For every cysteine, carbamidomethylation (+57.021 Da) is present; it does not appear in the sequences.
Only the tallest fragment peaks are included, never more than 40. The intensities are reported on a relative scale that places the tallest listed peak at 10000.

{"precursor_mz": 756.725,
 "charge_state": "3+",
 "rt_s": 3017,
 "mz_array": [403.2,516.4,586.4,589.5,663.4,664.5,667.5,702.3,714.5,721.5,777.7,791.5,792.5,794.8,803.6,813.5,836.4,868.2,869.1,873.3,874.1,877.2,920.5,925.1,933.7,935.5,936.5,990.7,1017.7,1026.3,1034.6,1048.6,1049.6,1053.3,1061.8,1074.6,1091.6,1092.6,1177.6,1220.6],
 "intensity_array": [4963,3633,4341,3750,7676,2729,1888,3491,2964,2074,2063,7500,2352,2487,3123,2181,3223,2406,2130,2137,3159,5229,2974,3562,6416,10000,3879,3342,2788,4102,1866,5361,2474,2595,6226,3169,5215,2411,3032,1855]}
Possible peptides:
1) VLFQMTAENGEILPDKTFSK, probability 90%
Elemental formula: C102H162N24O32S
Backbone bonds with an ion: 7 of 19
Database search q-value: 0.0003
Taxon: Saccharomyces cerevisiae
Precursor neutral mass: 2267.153 Da
Residues whose order the peaks leave open: V1-A7, L13-S19
Ions assigned: 589.5 = y(10)(2+); 667.5 = b(12)(2+); 791.5 = b(7); 792.5 = b(7) isotope; 920.5 = b(8); 935.5 = y(8); 936.5 = y(8) isotope; 1034.6 = b(9); 1048.6 = y(9); 1049.6 = y(9) isotope; 1061.8 = b(19)(2+); 1091.6 = b(10); 1092.6 = b(10) isotope; 1177.6 = y(10); 1220.6 = b(11)

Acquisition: The sample was prepared from Saccharomyces cerevisiae. Experimental condition: material: cells; treatment: DSSO crosslinking 2.5 mM; extract: GFP-Trap pull-down. Enzymatic digestion was performed using trypsin. Which instrument and fragmentation? LTQ Orbitrap Velos and CID. Expect fragment mass errors of up to 0.5 m/z.